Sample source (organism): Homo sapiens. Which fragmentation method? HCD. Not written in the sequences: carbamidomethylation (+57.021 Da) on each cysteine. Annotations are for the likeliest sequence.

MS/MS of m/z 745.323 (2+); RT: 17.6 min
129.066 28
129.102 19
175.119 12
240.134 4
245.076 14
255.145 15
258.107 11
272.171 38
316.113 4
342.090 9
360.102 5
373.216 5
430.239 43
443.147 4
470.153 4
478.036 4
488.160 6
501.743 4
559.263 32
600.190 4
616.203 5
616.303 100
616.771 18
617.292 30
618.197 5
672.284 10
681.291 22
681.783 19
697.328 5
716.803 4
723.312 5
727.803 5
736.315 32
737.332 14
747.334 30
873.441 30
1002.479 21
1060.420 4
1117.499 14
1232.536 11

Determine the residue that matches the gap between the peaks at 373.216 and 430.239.
The gap is 57.023, which matches glycine (G), residue mass 57.021.

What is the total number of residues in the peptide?
Residues: 14.

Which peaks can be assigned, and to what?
{"y1": 175.12, "y2": 272.17, "y3": 373.22, "y4": 430.24, "y6": 616.30, "y8": 873.44, "y9": 1002.48, "y9++": 501.74, "y10": 1117.50, "y10++": 559.26, "y11": 1232.54, "y11++": 616.77, "y12++": 681.29, "y13++": 716.80, "b2": 129.07, "b3": 258.11, "b5": 488.16, "y2-NH3": 255.15, "y12-H2O++": 672.28, "b5-H2O": 470.15, "prec-H2O++": 736.32, "int(ED)": 245.08, "int(AED)": 316.11, "int(EDD-H2O)": 342.09, "int(EDD)": 360.10}

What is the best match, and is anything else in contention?
GAEDDEEKGEGTPR
Conf.: 99%

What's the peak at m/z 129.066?
The peak at m/z 129.066 is b2: the first 2 residues (GA), charge 1+.

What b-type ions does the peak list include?
b2, b3 and b5.

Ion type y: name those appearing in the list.
y1, y2, y3, y4, y6, y8, y9, y10, y11, y12 and y13.